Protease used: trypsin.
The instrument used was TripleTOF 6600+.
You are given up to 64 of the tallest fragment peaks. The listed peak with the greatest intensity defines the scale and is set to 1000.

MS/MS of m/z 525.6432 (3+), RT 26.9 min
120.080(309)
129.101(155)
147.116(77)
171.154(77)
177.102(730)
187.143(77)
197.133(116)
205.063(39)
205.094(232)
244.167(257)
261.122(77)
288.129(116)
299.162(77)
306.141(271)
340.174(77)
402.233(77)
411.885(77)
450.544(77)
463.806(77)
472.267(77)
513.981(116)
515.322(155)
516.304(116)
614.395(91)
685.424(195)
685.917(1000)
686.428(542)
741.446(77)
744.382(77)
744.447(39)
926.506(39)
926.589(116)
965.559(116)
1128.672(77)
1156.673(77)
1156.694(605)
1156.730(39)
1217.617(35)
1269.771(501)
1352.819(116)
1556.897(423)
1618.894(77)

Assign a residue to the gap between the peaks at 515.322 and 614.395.
The gap is 99.073, which matches valine (V), residue mass 99.068.

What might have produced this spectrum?
GFTLTELKAVGLTPK, probability 0.99

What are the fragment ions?
120.080 -> imm F; 129.101 -> y1-H2O; 177.102 -> a2; 205.094 -> b2; 244.167 -> y2; 288.129 -> b3-H2O; 306.141 -> b3; 463.806 -> y9++; 472.267 -> b9-H2O++; 515.322 -> y5; 614.395 -> y6; 685.424 -> y7; 685.917 -> y13++; 744.382 -> b7-H2O; 926.589 -> y9; 1156.694 -> y11; 1269.771 -> y12; 1352.819 -> y13-H2O

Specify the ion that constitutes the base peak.
At m/z 685.917: y13++, corresponding to the last 13 residues (TLTELKAVGLTPK), charge 2+.